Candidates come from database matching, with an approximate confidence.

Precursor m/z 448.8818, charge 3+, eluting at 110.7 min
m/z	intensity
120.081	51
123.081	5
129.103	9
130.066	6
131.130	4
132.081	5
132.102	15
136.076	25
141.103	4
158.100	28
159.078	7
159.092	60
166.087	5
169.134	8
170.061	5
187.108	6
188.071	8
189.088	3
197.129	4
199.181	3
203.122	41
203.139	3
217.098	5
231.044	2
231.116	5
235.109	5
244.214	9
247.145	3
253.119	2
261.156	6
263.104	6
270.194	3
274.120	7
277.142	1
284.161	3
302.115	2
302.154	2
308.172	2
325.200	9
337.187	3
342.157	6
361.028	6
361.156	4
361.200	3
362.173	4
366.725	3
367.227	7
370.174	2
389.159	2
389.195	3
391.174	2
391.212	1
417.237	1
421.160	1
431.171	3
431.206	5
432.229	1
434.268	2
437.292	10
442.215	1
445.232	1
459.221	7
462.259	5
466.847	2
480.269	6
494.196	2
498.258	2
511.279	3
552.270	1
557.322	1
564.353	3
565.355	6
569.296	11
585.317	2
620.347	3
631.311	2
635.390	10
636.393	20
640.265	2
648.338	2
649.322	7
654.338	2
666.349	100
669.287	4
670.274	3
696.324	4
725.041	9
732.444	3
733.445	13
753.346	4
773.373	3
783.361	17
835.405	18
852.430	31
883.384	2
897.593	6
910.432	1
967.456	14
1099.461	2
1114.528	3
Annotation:
mz,ion
342.157,y2
498.258,y3
569.296,y4
666.349,y5
852.430,y6
967.456,y7
1114.528,y8
231.116,b2
552.270,y4-NH3
649.322,y5-NH3
835.405,y6-NH3
203.122,a2
235.109,internal-FD-CO
247.145,internal-VF
263.104,internal-FD
274.120,internal-DW-CO
302.115,internal-DW
325.200,internal-PAR
362.173,internal-VFD
462.259,internal-PARH
511.279,internal-WPAR
120.081,F immonium
159.092,W immonium
Candidates:
  MVFDWPARHW	99%
Molecular formula: C65H85N17O13S | Theoretical neutral mass: 1343.6233 Da | Share of listed intensity explained: 50% | Bonds covered: 7 of 9 | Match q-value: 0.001 | Source protein: HSPB1-associated protein 1 (HSPBAP1, Q96EW2) | Position in protein: 49-58 | Order taken from the database: M1-V2, H9-W10

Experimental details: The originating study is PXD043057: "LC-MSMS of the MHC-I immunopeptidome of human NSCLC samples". The sample originates from Homo sapiens. Sample details: material: lung tumor tissue; clinical group: non-small cell lung carcinoma; extract: MHC class I immunoprecipitation (W6/32), eluted peptides. The peptides went into the measurement without being digested by a protease. Source instrument: orbitrap.